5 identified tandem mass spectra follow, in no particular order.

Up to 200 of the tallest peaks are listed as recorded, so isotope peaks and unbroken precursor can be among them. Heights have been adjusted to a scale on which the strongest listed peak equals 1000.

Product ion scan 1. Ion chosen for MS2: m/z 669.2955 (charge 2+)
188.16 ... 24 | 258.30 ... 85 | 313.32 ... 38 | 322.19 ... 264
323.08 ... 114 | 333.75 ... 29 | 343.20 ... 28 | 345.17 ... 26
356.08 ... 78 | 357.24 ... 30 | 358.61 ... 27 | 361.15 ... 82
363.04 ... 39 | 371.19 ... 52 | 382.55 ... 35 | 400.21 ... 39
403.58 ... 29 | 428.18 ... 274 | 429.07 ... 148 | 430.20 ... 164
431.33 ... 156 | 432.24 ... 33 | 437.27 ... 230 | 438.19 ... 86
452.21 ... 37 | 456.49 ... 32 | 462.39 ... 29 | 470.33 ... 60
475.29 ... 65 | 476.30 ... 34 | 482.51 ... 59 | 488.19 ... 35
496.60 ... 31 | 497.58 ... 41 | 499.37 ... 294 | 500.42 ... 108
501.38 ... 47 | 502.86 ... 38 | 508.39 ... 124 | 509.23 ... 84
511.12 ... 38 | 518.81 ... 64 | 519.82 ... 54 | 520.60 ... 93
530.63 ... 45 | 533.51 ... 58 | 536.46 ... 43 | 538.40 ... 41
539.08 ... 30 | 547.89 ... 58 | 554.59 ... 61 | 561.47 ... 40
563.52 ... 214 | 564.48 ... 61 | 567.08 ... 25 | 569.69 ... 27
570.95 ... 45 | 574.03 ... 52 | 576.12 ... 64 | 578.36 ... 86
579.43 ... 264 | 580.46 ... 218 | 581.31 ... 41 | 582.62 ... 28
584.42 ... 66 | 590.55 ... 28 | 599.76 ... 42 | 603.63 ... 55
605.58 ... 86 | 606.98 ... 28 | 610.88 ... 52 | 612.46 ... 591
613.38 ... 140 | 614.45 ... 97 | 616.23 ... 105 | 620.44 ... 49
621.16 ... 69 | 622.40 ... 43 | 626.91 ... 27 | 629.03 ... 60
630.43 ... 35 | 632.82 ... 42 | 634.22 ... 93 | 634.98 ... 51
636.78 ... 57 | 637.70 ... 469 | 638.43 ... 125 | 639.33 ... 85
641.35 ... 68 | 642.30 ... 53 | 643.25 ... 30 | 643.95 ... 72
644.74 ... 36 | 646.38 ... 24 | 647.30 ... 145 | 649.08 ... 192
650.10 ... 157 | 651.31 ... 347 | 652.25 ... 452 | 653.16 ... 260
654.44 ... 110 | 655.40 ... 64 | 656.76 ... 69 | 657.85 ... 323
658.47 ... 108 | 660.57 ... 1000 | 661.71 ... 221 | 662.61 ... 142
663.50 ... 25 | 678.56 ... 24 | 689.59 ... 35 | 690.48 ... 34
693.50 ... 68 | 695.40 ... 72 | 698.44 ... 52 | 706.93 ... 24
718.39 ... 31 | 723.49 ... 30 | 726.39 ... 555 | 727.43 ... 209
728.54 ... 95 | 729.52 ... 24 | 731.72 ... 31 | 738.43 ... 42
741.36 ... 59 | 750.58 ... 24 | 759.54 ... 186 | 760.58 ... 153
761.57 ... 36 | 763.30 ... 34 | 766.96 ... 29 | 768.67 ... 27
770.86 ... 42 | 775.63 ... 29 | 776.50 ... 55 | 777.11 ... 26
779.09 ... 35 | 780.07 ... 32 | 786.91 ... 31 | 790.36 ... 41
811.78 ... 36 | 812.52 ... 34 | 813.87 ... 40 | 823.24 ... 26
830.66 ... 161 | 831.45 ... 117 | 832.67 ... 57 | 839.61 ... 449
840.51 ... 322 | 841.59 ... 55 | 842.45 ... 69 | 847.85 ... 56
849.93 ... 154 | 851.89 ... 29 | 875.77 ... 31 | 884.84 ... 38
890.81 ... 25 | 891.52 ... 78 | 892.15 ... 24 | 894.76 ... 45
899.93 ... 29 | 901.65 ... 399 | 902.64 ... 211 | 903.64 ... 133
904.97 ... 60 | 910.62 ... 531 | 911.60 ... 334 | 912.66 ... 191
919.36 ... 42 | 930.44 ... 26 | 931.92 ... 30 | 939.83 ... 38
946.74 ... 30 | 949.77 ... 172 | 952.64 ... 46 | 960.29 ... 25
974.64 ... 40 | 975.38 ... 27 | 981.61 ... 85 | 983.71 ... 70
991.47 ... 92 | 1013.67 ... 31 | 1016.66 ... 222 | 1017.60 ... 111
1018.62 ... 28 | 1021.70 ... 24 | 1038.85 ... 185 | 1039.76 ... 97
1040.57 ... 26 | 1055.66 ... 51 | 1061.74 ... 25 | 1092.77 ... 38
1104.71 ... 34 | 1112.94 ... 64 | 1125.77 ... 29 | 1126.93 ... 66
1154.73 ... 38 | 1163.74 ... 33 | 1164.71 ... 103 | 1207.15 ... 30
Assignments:
322.19 → y2 +M(+15.99)R
437.27 → y3 +D
508.39 → y4 +A
579.43 → y5 +A
726.39 → y6 +M(+15.99)
839.61 → y7 +L
910.62 → y8 +A
981.61 → y9 +A
1038.85 → y10 +G
563.52 → y11 2+ +S
428.18 → b5
499.37 → b6 +A
612.46 → b7 +L
759.54 → b8 +M(+15.99)
830.66 → b9 +A
901.65 → b10 +A
1016.66 → b11 +D
812.52 → b9-H2O
660.57 → p-H2O 2+
438.19 → y3 M+1
500.42 → b6 M+1
613.38 → b7 M+1
727.43 → y6 M+1
902.64 → b10 M+1
911.60 → y8 M+1
1017.60 → b11 M+1
1039.76 → y10 M+1
Peptide call: DPSGAALM(+15.99)AADM(+15.99)R (prob. 99%)
Modifications: oxidation on M8 and oxidation on M12
Molecular formula: C52H88N16O21S2
Theoretical neutral mass: 1336.5751 Da
Share of listed intensity explained: 38%
Bond coverage: 10 of 12

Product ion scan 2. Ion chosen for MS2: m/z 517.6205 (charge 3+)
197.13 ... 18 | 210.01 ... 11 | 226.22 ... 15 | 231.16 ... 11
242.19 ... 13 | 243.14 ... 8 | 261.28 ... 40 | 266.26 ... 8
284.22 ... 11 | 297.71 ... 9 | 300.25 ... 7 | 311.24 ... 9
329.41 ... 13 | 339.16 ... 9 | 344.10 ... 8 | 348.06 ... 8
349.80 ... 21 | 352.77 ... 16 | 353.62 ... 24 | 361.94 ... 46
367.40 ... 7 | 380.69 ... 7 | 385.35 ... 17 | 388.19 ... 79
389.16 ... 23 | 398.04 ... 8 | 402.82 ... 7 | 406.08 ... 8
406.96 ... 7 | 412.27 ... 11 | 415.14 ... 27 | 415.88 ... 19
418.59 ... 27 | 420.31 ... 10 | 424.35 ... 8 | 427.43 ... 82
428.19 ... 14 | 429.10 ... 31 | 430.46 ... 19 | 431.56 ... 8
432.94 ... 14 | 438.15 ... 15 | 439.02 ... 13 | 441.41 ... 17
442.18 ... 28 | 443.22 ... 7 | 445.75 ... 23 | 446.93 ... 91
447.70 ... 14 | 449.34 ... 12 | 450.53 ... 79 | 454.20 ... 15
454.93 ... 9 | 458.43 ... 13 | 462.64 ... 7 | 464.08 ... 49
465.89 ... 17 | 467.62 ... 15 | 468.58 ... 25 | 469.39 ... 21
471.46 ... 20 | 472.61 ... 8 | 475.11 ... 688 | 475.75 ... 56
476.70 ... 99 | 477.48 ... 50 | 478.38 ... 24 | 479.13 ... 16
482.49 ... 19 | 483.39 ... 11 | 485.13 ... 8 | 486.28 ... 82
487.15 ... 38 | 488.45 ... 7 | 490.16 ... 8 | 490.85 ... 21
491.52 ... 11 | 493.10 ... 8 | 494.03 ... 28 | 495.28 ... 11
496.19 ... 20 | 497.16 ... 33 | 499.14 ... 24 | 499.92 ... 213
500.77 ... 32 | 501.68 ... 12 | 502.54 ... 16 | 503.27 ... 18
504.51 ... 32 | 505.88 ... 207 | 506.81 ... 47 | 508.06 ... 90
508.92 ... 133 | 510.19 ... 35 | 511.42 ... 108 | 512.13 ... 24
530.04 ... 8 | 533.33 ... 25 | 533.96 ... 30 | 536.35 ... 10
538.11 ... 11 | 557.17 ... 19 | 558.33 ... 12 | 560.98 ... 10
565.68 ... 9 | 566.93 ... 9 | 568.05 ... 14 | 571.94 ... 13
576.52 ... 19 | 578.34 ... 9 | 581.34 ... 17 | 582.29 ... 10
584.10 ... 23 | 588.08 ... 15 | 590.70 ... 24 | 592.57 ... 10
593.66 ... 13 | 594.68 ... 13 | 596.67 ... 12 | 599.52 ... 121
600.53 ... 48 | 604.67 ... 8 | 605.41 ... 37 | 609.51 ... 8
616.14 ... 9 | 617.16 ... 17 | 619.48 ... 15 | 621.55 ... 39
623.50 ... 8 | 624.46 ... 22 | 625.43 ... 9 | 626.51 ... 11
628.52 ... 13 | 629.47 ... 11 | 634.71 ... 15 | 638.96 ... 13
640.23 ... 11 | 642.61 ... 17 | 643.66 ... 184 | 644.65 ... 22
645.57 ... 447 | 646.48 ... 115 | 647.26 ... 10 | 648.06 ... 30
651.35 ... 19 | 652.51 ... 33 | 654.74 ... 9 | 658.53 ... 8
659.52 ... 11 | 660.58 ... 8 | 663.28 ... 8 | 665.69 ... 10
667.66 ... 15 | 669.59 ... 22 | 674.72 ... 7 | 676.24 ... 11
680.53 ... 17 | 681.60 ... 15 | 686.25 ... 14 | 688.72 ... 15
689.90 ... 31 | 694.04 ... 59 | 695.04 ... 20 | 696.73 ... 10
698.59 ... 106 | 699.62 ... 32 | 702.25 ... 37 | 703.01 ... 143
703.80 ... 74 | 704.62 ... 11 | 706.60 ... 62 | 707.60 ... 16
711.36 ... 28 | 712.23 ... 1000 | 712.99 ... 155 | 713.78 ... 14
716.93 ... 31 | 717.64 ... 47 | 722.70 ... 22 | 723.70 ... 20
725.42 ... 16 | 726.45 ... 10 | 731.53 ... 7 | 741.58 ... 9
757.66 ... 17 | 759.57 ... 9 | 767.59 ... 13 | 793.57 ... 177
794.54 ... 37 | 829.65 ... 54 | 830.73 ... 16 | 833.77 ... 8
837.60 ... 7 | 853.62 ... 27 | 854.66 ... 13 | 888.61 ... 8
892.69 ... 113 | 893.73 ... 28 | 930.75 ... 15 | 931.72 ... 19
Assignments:
486.28 → y4
599.52 → y5 +L
698.59 → y6 +V
829.65 → y7 +M
643.66 → y12 2+
712.23 → y13 2+ +H
475.11 → y13 3+
621.55 → b6
853.62 → b8 +TM
427.43 → b8 2+
476.70 → b9 2+ +V
703.01 → b13 2+ or y13-H2O 2+
600.53 → y5 M+1
699.62 → y6 M+1
830.73 → y7 M+1
854.66 → b8 M+1
Peptide call: KHGAQVTMVLTTHK (prob. 99%)
Modifications: none
Molecular formula: C67H115N21O19S
Theoretical neutral mass: 1549.8399 Da
Share of listed intensity explained: 35%
Bond coverage: 7 of 13

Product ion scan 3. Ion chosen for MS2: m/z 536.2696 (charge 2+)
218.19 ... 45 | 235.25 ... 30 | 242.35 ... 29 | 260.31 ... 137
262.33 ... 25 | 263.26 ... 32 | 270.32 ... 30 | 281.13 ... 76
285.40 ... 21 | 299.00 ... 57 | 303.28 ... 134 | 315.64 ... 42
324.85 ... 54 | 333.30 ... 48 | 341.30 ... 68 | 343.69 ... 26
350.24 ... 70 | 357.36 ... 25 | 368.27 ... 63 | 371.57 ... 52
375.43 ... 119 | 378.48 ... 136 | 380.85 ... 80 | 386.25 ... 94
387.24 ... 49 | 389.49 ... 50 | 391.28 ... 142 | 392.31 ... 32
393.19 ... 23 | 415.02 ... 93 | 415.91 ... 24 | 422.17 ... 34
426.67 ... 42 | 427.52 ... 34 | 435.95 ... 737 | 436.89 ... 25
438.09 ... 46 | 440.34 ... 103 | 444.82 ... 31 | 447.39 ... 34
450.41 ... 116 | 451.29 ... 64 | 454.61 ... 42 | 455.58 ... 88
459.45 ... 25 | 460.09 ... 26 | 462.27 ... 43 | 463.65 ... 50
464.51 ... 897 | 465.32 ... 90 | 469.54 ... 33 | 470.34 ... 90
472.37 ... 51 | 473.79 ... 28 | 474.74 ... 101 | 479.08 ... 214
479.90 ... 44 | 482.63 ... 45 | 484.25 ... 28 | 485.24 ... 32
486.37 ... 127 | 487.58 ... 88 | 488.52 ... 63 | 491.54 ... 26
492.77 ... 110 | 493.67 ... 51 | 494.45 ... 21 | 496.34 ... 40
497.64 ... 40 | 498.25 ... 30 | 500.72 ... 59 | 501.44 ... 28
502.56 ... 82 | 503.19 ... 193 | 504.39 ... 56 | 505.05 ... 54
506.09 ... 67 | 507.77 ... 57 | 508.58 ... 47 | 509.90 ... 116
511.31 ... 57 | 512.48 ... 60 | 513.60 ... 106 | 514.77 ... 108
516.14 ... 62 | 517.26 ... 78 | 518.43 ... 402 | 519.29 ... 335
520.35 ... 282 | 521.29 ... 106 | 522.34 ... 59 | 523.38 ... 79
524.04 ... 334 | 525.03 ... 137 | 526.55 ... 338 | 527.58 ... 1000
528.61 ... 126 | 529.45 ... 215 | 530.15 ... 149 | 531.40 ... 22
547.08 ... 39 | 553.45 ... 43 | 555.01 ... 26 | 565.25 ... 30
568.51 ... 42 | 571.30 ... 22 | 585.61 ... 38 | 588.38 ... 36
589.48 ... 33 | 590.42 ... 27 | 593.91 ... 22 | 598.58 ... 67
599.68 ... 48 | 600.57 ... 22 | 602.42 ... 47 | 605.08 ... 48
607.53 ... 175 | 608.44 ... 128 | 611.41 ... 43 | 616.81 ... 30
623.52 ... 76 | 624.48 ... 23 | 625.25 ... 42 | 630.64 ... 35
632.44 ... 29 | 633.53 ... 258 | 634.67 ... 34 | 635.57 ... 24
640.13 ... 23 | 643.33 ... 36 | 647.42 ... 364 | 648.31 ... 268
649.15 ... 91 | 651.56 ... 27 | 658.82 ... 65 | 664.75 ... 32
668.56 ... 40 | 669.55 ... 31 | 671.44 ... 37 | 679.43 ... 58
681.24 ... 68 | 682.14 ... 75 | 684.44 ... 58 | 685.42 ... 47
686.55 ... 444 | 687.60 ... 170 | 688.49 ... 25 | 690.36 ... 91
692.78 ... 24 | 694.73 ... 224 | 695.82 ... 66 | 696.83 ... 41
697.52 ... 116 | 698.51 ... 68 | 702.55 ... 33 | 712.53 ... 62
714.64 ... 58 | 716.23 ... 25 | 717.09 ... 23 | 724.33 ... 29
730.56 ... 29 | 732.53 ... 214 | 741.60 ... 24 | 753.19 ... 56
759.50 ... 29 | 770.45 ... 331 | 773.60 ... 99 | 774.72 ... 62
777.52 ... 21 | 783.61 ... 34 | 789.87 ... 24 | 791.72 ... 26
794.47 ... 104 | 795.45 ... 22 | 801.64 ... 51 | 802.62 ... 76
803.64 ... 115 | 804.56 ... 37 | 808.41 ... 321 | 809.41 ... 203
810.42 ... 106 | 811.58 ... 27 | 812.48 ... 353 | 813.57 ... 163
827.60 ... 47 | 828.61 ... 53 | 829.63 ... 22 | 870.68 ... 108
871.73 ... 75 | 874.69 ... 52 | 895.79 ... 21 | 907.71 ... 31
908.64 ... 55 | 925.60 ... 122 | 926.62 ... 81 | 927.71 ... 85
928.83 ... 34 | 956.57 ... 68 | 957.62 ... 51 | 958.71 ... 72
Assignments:
260.31 → y2 +LK
686.55 → y6
773.60 → y7 +S
435.95 → y8 2+ +P
464.51 → y9 2+ +G
492.77 → y10 2+ +G
386.25 → b5
812.48 → b9
925.60 → b10 +L
527.58 → p-H2O 2+
687.60 → y6 M+1
774.72 → y7 M+1
813.57 → b9 M+1
926.62 → b10 M+1
Peptide call: SGGPSPDVDLK (prob. 99%)
Modifications: none
Molecular formula: C45H74N12O18
Theoretical neutral mass: 1070.5244 Da
Share of listed intensity explained: 24%
Bond coverage: 7 of 10

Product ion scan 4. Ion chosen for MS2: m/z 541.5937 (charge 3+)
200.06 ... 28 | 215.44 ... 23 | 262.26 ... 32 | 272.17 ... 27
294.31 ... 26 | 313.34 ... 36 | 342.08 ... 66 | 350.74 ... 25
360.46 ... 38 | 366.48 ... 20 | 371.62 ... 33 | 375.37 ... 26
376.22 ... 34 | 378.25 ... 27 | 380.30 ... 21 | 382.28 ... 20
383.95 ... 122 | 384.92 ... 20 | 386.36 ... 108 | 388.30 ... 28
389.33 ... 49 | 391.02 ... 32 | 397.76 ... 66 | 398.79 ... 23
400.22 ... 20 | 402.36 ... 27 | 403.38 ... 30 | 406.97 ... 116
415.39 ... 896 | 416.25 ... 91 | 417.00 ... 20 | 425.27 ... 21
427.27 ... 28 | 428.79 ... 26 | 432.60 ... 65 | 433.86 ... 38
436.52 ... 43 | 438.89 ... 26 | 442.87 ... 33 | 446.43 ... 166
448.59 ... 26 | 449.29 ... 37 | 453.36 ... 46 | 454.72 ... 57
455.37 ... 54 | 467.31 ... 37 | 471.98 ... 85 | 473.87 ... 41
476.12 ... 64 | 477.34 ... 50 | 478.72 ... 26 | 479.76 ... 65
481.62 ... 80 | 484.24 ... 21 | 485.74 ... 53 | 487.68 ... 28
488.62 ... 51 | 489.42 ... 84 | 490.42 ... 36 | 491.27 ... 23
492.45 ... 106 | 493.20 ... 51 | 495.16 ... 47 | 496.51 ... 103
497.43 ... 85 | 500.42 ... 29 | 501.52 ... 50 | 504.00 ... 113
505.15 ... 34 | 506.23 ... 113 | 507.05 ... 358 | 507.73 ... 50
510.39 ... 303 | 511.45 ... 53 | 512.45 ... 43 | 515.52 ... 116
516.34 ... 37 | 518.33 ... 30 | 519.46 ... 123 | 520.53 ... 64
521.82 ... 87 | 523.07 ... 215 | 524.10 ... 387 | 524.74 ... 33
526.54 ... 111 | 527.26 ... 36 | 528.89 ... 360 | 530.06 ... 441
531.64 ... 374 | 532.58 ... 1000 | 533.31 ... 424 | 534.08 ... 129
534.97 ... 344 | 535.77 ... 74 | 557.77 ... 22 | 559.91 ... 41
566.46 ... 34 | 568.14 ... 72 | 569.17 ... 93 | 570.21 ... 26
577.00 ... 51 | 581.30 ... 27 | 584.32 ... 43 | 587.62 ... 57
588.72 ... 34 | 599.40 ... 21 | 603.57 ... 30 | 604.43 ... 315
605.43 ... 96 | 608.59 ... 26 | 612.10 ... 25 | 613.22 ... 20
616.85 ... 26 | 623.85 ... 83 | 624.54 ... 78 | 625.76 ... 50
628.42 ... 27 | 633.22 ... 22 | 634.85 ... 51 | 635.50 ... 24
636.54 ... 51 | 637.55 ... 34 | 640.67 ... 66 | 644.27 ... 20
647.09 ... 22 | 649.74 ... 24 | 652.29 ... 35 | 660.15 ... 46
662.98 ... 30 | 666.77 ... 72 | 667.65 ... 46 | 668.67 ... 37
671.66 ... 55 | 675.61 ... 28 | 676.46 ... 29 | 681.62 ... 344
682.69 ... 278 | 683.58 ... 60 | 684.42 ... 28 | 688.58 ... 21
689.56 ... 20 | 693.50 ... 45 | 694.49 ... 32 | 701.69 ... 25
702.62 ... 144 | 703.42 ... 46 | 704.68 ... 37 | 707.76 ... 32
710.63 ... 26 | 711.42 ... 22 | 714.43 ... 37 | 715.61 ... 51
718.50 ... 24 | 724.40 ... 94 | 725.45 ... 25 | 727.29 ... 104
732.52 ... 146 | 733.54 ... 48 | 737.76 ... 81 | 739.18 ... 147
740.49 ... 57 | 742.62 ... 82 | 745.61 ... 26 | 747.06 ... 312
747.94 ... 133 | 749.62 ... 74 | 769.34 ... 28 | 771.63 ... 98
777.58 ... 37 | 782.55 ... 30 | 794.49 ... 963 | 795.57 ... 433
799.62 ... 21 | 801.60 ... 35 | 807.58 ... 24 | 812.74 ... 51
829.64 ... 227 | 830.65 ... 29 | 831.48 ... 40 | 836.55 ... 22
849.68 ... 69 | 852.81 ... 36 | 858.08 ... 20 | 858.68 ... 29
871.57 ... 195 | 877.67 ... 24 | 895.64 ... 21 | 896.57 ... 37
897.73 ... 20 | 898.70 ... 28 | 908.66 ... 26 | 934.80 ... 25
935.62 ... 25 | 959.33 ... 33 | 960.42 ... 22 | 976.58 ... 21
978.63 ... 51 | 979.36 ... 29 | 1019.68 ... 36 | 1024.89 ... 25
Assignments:
489.42 → y4
604.43 → y5 +D
732.52 → y6 +Q
829.64 → y7 +P
415.39 → y7 2+
471.98 → y8 2+ +L
727.29 → y12 2+
523.07 → y13 3+ +I
794.49 → b7
446.43 → b8 2+ +P
510.39 → b9 2+ +Q
739.18 → b13 2+
490.42 → y4 M+1
605.43 → y5 M+1
733.54 → y6 M+1
795.57 → b7 M+1
830.65 → y7 M+1
Peptide call: GIEHEDLPQDLDNK (prob. 99%)
Modifications: none
Molecular formula: C68H107N19O27
Theoretical neutral mass: 1621.7584 Da
Share of listed intensity explained: 25%
Bond coverage: 8 of 13

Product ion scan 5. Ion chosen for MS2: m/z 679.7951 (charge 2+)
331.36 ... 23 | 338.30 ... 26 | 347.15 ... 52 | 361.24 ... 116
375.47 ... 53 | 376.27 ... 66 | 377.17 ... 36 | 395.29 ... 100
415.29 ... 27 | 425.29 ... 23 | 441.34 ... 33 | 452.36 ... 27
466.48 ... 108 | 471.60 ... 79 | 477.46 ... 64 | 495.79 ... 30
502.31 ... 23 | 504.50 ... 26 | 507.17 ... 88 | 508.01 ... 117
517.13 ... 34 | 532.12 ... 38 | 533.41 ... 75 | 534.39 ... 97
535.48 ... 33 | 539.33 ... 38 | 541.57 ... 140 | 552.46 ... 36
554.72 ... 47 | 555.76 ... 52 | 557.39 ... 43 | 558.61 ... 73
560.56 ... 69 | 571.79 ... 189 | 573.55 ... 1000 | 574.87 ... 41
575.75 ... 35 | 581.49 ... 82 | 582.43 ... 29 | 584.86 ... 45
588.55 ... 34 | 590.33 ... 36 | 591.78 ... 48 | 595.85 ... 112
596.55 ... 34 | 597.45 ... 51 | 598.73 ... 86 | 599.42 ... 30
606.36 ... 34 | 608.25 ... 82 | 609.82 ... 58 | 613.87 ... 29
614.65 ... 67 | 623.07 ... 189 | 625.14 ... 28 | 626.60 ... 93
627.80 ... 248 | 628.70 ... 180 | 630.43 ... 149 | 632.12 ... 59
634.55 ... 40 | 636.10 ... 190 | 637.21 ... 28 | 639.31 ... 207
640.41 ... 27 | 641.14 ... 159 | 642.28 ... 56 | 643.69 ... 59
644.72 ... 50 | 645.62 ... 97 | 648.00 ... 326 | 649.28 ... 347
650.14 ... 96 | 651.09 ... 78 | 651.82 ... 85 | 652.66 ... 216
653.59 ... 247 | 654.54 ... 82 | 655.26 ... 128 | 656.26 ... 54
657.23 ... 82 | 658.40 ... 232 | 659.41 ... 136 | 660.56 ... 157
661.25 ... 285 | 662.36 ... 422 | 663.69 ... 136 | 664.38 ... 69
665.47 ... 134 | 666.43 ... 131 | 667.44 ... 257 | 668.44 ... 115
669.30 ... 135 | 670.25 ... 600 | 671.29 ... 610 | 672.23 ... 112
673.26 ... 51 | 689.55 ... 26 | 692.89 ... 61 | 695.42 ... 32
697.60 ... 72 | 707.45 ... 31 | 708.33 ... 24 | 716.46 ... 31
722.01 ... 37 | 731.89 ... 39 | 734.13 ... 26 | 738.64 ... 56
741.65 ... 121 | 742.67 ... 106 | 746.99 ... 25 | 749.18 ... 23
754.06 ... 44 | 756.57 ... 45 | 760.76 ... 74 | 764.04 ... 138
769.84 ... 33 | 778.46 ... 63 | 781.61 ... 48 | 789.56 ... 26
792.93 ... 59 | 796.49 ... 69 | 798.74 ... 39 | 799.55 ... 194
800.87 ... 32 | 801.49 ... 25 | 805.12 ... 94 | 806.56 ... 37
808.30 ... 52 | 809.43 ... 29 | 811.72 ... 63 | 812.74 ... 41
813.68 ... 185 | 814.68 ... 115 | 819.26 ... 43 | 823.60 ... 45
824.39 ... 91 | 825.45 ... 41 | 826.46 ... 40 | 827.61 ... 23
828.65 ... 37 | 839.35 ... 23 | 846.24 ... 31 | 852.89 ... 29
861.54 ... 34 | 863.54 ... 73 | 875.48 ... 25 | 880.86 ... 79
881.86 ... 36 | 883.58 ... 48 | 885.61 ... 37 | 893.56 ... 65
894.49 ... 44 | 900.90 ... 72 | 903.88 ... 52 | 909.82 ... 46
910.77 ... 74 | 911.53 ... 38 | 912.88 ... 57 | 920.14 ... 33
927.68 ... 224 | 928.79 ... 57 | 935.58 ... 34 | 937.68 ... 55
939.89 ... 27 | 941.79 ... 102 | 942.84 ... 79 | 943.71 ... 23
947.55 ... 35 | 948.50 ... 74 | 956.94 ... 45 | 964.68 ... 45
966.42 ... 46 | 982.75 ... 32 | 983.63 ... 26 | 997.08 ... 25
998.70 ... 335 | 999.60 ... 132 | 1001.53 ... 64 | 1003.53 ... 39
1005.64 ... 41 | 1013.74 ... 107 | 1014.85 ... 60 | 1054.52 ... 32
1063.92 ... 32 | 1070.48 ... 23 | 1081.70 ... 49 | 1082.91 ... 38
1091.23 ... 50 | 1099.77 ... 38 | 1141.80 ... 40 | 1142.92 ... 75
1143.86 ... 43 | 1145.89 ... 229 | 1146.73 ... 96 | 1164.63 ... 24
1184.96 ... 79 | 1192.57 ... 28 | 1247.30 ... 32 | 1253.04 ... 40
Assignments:
395.29 → y3 +GYR
466.48 → y4 +A
581.49 → y5 +D
652.66 → y6 +A
799.55 → y7 +M(+15.99)
927.68 → y8 +Q
998.70 → y9 +A
573.55 → y10 2+ +M(+15.99)
623.07 → y11 2+ +V
361.24 → b3 +NVM(+15.99)
560.56 → b5 +AQ
707.45 → b6 +M(+15.99)
778.46 → b7 +A
893.56 → b8 +D
964.68 → b9 +A
634.55 → y6-H2O
781.61 → y7-H2O
689.55 → b6-H2O
947.55 → b9-NH3
671.29 → p-H2O 2+
582.43 → y5 M+1
894.49 → b8 M+1
928.79 → y8 M+1
999.60 → y9 M+1
Peptide call: NVM(+15.99)AQM(+15.99)ADAGYR (prob. 99%)
Modifications: oxidation on M3 and oxidation on M6
Molecular formula: C54H87N17O20S2
Theoretical neutral mass: 1357.5755 Da
Share of listed intensity explained: 22%
Bond coverage: 9 of 11

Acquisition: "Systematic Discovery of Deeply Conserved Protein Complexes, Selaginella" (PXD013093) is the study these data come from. The sample was prepared from Selaginella moellendorffii. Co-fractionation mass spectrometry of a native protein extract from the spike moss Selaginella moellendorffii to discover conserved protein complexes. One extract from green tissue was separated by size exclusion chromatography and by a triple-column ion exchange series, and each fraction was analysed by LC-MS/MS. Native extract in Tris/NaCl/NP40 buffer; SEC or triple-column ion exchange (PolyWax, PolyWax, PolyCAT) HPLC fractionation; SP3 or ultrafiltration buffer exchange, reduction/alkylation, trypsin digest, C18 desalting; 75 min data-dependent LC-MS/MS on Orbitrap Fusion/Lumos. Sample details: run type: fraction series; material: green tissue; extract: native protein extract, size exclusion chromatography; fraction: SEC fraction 30. Peptides were produced with trypsin as the protease. Mass spectrometer used: Orbitrap Fusion Lumos. The fragment scans are low resolution (about ±0.5 m/z).